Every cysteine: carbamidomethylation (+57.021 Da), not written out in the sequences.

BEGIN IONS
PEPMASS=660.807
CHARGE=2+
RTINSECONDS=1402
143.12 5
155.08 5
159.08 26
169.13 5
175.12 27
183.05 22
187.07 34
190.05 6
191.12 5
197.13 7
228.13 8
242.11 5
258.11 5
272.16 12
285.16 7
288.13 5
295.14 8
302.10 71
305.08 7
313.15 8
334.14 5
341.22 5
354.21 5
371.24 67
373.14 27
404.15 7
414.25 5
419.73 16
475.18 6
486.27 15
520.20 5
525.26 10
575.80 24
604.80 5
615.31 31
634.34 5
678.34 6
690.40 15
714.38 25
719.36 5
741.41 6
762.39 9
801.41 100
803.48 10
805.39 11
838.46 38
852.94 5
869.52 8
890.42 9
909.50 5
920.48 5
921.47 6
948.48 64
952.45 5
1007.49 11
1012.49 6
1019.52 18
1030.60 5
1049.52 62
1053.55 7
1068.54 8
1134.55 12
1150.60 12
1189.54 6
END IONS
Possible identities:
  DADAFSVEDPVR, 99%
Modified residues: none
Elemental formula: C56H85N15O22
Monoisotopic mass: 1319.5994 Da
Intensity explained: 55%
Bond coverage: 9 of 11
Protein: Eukaryotic translation initiation factor 3 subunit J (EIF3J, O75822)
Position in protein: 15-26
Stretches of unproven order: D1-A2, P10-V11
Identified fragments: 801.41: y7; 302.10: b3; 371.24: y3; 948.48: y8; 187.07: b2; 615.31: y5; 175.12: y1; 373.14: b4; 159.08: a2; 714.38: y6; 1019.52: y9; 486.27: y4; 1134.55: y10; 197.13: internal-PV; 334.14: internal-DAF; 169.13: internal-PV-CO; 520.20: b5; 354.21: y3-NH3; 258.11: internal-ADA

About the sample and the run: Sample source (organism): Homo sapiens. Experimental condition: run type: fraction series; strain: Jurkat; material: cell lysate; extract: ubiquitinated peptides (COFRADIC enrichment); method: Q Exactive. The data were collected using HCD fragmentation.